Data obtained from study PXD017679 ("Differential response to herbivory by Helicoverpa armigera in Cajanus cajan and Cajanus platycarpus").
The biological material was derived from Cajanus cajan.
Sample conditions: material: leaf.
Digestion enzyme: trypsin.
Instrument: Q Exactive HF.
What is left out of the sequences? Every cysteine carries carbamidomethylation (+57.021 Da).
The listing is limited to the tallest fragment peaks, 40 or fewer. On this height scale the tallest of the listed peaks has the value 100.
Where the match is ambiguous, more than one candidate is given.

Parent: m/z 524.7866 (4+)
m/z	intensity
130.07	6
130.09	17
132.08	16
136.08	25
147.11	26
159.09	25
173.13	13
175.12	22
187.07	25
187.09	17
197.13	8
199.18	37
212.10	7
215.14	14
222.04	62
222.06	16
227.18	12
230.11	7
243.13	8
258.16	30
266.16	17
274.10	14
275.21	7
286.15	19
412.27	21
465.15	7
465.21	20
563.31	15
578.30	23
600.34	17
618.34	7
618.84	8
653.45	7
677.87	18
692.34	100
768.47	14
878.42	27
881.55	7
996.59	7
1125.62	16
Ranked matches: {"LLESGELTQEDIDKIHKK": "secure"}
PTMs: none | Calculated mass: 2095.1161 Da | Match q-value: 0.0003 | Source protein: 2-oxoglutarate dehydrogenase, mitochondrial (KK1_008176, A0A151U7Z5) | Position in protein: 448-465 | Protein's organism: Cajanus cajan | Order not fixed by the main ion series: E3-L7, T8-Q9, K14-I15
Peaks accounted for: 130.09 = y1-NH3 | 147.11 = y1 | 199.18 = a2 | 227.18 = b2 | 274.10 = internal ESG | 275.21 = y2 | 412.27 = y3 | 563.31 = y9++ | 618.34 = y10-H2O++ | 618.84 = y10-NH3++ | 653.45 = y5 | 677.87 = y11++ | 768.47 = y6 | 881.55 = y7 | 996.59 = y8 | 1125.62 = y9